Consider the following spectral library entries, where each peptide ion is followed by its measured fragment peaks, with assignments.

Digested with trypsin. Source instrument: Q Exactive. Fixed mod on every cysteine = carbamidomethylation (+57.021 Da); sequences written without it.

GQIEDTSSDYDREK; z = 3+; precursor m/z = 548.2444
```text
152.035:262
157.061:27
158.092:83 "a2+"
161.092:22 "int(TS-CO)"
169.061:661 "b2-NH3+"
171.077:57 "int(TS-H2O)"
171.150:50
173.129:18
175.120:56
181.061:49
186.088:1000 "b2+"
189.087:108 "int(TS)"
197.129:254
199.071:101 "int(DT-H2O)"
214.155:25
215.139:253 "int(IE-CO)"
217.082:126 "int(DT)"
218.150:19
225.124:24 "int(IE-H2O)"
227.066:94 "int(ED-H2O)"
229.095:20
230.150:18
237.124:49
243.134:182 "int(IE)"
245.077:98 "int(ED)"
248.161:58
249.123:21
254.151:107
258.145:23 "y2-H2O+"
283.104:26
286.104:26
290.099:22 "int(SSD)"
299.171:22 "b3+"
300.124:23
304.162:26
310.104:49
322.189:23
325.115:21
328.115:71 "int(EDT-H2O)"
335.194:166
346.125:20 "int(EDT)"
353.182:24
355.677:26 "y5++"
358.161:97 "int(IED)"
369.144:20
379.125:24
387.155:20
397.138:56
415.146:23
432.258:236 "y3+"
446.226:57
456.708:56 "y7++"
464.236:182
472.182:87
500.231:73 "y8++"
500.720:39
523.236:18
541.745:23 "y9-H2O++"
550.746:141 "y9++"
563.304:209
582.249:45
599.258:26 "y10-H2O++"
608.260:172 "y10++"
654.767:19
655.356:56
663.776:187 "y11-H2O++"
672.782:229 "y11++"
692.344:39 "y5-H2O+"
710.358:445 "y5+"
718.314:94
721.324:19
729.325:175 "y12++"
784.837:22 "y13-NH3++"
785.335:45
797.409:177
807.367:20 "y6-H2O+"
808.360:24 "y6-NH3+"
817.377:19
818.393:20
825.378:230 "y6+"
827.366:18
832.423:19
871.346:22
894.418:88
895.398:91
911.447:230
912.412:334 "y7+"
981.433:26 "y8-H2O+"
991.450:22
999.435:328 "y8+"
1008.465:41
1074.501:25
1083.479:24
1100.485:158 "y9+"
1197.504:21 "y10-H2O+"
1198.487:46 "y10-NH3+"
1215.513:234 "y10+"
1217.509:48
1326.568:19
1344.561:77 "y11+"
```
Match probability: 99%